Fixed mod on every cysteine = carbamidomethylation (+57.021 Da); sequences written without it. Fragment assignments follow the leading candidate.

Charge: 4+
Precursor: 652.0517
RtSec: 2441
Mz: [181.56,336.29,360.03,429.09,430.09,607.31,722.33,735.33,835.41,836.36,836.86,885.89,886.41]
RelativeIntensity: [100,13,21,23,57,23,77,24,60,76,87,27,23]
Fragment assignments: y6 (607.31); y7 +D (722.33); y8 +I (835.41); b13++ (735.33); b15++ +SD (836.36); b16++ +V (885.89); b15++ M+1 (836.86)
Top hit: LEHSKESQESADQSDVIDSQASSK
Match confidence: 0.60
Could also be: other (0.40)
Measured neutral mass: 2604.178 Da

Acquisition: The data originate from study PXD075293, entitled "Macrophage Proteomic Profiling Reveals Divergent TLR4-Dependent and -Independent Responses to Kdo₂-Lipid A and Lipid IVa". This sample is of Mus musculus origin. Recorded for this sample: strain: immortalized bone-marrow-derived macrophages (iBMDM); material: cells; genotype: AOAH knockout; treatment: Pam3CSK4 priming then transfected Kdo2-lipid A (double stimulation); time: 6 h priming then 24 h transfection. The sample was digested using trypsin. Mass spectrometer LTQ Orbitrap Elite, fragmentation HCD.